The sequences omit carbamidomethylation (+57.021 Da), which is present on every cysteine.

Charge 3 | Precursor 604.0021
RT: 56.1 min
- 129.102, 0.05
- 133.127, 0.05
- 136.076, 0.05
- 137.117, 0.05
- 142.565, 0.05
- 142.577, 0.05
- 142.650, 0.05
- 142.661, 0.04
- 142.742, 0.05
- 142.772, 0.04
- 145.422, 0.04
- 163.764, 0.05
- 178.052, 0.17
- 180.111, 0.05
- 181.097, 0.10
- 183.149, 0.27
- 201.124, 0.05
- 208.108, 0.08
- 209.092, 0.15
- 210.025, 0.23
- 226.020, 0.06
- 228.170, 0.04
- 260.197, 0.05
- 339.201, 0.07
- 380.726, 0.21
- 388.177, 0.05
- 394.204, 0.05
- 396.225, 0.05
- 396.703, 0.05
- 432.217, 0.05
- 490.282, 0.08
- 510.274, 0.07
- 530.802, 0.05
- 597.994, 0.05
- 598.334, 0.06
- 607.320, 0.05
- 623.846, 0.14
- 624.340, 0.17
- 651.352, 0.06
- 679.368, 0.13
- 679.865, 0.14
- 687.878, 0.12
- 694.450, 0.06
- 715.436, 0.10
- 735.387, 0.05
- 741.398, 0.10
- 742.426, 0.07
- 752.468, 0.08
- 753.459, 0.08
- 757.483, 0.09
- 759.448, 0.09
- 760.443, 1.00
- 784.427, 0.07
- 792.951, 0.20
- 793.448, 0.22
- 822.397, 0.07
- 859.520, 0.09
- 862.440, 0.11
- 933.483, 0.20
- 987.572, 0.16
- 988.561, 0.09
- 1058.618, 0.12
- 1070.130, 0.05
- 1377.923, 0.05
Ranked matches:
#1 QPPIQSTAGAVPVR[+10.0083]NEK[+8.0142] (near certain)
Mods: a heavy SILAC label on R14 and a heavy SILAC label on K17
Chemical formula: C65[13C]12H130N18[15N]6O25
Error: -1.0 ppm
Share of listed intensity explained: 55%
Bonds covered: 8 of 16
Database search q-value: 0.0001
Neutral mass: 1808.984 Da
Order not shown by the fragments: Q1-P2, P3-I4, G9-A10, P12-K17
Fragment assignments:
137.117: y_1-H2O
208.108: b_2-H2O
209.092: b_2-NH3
339.201: internal-PIQ
380.726: y_6²⁺
597.994: precursor-H2O³⁺
598.334: precursor-NH3³⁺
623.846: y_12²⁺
624.340: internal-PPIQST
651.352: b_6
679.368: y_13-NH3²⁺
679.865: y_13-NH3²⁺ 13C
687.878: y_13²⁺
742.426: y_6-H2O
760.443: y_6
784.427: y_15-NH3²⁺
792.951: y_15²⁺
793.448: y_15²⁺ 13C
859.520: y_7
862.440: b_9-H2O
933.483: b_10-H2O
987.572: y_9
1058.618: y_10

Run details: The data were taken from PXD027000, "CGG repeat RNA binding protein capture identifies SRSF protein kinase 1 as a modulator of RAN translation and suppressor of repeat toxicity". This one is from Homo sapiens. Digestion: trypsin. The peptide ions were fragmented by HCD; the mass spectrometer was Orbitrap Fusion.